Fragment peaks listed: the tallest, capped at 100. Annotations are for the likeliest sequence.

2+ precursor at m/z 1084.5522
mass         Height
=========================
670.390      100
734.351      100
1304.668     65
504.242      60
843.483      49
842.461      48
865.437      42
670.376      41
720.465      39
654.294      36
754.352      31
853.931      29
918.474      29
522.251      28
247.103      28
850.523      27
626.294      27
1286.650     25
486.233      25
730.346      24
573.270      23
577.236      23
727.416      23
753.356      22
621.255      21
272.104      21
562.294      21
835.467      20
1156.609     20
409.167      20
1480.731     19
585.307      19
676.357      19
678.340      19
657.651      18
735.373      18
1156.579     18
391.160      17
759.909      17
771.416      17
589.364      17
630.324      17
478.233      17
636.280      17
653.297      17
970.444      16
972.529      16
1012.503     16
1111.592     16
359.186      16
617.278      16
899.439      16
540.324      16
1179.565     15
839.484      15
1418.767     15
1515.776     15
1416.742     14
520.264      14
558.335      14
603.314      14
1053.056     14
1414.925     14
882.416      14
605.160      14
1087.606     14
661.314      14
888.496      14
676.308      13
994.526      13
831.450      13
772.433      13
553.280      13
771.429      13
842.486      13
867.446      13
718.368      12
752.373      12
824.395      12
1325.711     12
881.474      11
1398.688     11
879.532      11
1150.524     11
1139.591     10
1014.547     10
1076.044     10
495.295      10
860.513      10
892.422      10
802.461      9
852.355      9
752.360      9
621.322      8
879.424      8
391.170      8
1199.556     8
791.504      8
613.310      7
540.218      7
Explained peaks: 670.39 y6, 734.35 b7-18, 504.24 b5-18, 842.46 y8, 865.44 b8, 522.25 b5, 1286.65 y12-17, 1156.61 y11, 409.17 b4, 1480.73 b14-18, 391.16 b4-18, 653.30 b6, 1012.50 b9, 1515.78 y14, 1416.74 y13, 994.53 b9-18, 771.43 y7, 1139.59 y11-17, 1076.04 precursor-17^2, 752.36 b7
Shortlist:
1. GSYTIMVLFADQATPTSPIR - 0.90
Mods: none | Elemental formula: C97H154N24O30S | Mass error: -3.9 ppm | Bonds covered: 9 of 19 | Protein: Filamin-A (FLNA, P21333) | Organism: Homo sapiens | Specificity: one end was not made by the enzyme | Order taken from the database: G1-T4, A10-Q12, P15-R20

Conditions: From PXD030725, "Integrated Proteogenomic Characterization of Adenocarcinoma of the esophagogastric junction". Species sampled: Homo sapiens. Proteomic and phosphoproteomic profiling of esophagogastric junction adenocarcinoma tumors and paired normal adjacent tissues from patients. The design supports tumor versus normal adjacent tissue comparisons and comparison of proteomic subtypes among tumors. Experimental condition: material: esophagogastric junction tissue. Proteins were subjected to digestion with trypsin. The data come from autoflex.